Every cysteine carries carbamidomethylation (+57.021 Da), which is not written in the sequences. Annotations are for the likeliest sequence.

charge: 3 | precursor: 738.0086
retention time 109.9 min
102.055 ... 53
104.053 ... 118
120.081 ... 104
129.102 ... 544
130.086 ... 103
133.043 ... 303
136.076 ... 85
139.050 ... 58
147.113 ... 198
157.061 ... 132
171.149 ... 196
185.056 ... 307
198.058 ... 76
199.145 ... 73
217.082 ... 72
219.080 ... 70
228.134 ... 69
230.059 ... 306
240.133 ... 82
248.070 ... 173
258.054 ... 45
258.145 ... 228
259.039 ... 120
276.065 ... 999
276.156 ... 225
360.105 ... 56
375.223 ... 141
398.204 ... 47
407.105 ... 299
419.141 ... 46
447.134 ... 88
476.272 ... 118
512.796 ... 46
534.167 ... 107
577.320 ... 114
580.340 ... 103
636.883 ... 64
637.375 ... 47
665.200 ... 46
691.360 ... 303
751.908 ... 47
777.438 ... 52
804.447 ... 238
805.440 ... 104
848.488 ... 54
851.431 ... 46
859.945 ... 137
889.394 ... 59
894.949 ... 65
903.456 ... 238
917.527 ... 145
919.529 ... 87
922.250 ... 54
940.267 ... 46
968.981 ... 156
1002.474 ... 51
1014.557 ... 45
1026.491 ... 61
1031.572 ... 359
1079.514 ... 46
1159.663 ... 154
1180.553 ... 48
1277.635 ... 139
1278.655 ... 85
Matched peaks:
- 147.113: y1 +K
- 276.156: y2 +E
- 375.223: y3 +V
- 476.272: y4 +T
- 577.320: y5 +T
- 691.360: y6 +N
- 804.447: y7 +I
- 917.527: y8 +L
- 1031.572: y9 +N
- 1159.663: y10 +K
- 580.340: y10²⁺
- 636.883: y11²⁺ +I
- 751.908: y13²⁺ +DD
- 859.945: y15²⁺ +SE
- 903.456: y16²⁺ +S
- 968.981: y17²⁺ +M
- 1026.491: y18²⁺ +D
- 276.065: b2 +CD
- 407.105: b3 +M
- 940.267: b8
- 129.102: y1-H2O
- 130.086: y1-NH3
- 258.145: y2-H2O
- 851.431: y15-NH3²⁺
- 894.949: y16-NH3²⁺
- 258.054: b2-H2O
- 922.250: b8-H2O
- 133.043: a1
- 248.070: a2
- 217.082: SE internal
- 219.080: MS internal
- 228.134: NL internal
- 360.105: EDD internal
- 419.141: SSED internal
- 447.134: SEDD internal
- 102.055: immonium E
- 104.053: immonium M
Peptide matches:
  CDMSSEDDIKNLINTTVEK (confidence 99%)
Modified residues: only the fixed ones | Molecular formula: C89H150N24O37S2 | Theoretical neutral mass: 2211.0035 Da | Precursor mass error: +0.2 ppm | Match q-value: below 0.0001 | Neutral mass: 2211.004 Da | Residues whose order the peaks leave open: S5-E6

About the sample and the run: This one is from Dreissena rostriformis bugensis. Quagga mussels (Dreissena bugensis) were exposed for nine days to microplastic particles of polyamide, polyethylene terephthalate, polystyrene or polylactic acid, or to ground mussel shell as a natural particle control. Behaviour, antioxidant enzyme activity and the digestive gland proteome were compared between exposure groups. Recorded for this sample: material: digestive gland. The digesting enzyme was trypsin. MS instrument: Q Exactive HF-X.